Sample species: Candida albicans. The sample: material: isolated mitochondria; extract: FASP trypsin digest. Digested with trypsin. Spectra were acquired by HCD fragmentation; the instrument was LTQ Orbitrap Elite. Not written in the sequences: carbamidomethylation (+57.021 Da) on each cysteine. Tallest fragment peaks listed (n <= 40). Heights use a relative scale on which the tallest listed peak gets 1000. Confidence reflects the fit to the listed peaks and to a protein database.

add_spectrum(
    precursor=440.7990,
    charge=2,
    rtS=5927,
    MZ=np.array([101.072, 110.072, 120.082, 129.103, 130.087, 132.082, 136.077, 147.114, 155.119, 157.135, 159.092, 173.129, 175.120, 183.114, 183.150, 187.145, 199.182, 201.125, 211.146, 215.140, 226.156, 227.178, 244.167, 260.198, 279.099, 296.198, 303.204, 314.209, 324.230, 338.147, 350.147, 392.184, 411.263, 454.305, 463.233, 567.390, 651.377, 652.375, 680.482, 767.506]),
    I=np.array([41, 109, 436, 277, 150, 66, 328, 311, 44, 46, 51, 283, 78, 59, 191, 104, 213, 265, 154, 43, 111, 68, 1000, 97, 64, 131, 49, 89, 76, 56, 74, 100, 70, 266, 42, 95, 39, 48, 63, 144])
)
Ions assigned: {"147.11": "y1 +K", "244.17": "y2 +P", "454.31": "y4 +PI", "567.39": "y5 +L", "767.51": "y7 +SL", "201.13": "b2 +LS", "314.21": "b3 +L", "129.10": "y1-H2O", "130.09": "y1-NH3", "226.16": "y2-H2O", "183.11": "b2-H2O", "296.20": "b3-H2O", "173.13": "a2", "183.15": "internal LP-CO", "199.18": "internal LL-CO", "211.15": "internal LP", "227.18": "internal LL", "324.23": "internal LLP", "411.26": "internal SLLP"}
Rank 1: LSLLPIPK
Probability correct: 99%
Elemental formula: C43H77N9O10 | Theoretical neutral mass: 879.5793 Da | Precursor mass error: +4.7 ppm | Backbone bonds with an ion: 6 of 7 | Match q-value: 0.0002 | Protein match: Triglyceride lipase (CAALFM_C103430WA, Q5AI09) | Location: 55-62 | Organism: Candida albicans | Observed mass: 879.583 Da | Order not shown by the fragments: P5-I6